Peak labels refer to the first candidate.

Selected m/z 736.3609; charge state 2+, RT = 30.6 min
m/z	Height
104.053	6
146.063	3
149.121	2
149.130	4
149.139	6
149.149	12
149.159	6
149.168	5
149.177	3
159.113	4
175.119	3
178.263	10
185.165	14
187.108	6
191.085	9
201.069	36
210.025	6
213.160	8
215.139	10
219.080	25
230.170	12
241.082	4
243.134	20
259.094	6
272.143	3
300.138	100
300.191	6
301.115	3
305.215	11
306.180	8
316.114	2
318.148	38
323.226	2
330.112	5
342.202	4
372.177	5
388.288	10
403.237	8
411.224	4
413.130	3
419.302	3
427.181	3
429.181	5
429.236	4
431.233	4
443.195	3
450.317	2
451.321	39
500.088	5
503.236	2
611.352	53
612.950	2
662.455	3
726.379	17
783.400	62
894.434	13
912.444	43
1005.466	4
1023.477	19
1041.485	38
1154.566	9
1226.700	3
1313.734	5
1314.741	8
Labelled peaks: y1 +K(tmtpro) = 451.321, y2 +C(cam) = 611.352, y3 +D = 726.379, y4 +G = 783.400, y5 +E = 912.444, y6 +E = 1041.485, y7 +I = 1154.566, b2 +MS = 219.080, b3 +V = 318.148, b4 +I = 431.233, y5-H2O = 894.434, y6-H2O = 1023.477, b2-H2O = 201.069, b3-H2O = 300.138, a2 = 191.085, a4 = 403.237, internal SV-CO = 159.113, internal VI-CO = 185.165, internal SV = 187.108, internal VI = 213.160, internal IE-CO = 215.139, internal EE-H2O = 241.082, internal IE = 243.134, internal EE = 259.094, internal SVI = 300.191, internal EEG = 316.114, internal VIE = 342.202, internal IEE = 372.177, internal SVIE = 429.236, immonium M = 104.053, intact tag = 305.215
Candidate peptides:
1. MSVIEEGDC(cam)K(tmtpro) [very strong, 99%]
Calculated mass: 1470.7019 Da | Intensity explained: 80% | Bond coverage: 8 of 9 | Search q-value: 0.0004 | Protein match: Glycogen phosphorylase, brain form (Pygb, Q8CI94) | Protein's organism: Mus musculus

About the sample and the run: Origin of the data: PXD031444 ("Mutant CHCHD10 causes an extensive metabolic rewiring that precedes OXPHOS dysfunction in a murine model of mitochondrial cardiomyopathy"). organism=Mus musculus. Peptides were produced with trypsin as the protease. Note that the data were acquired on Orbitrap Fusion Lumos with HCD fragmentation.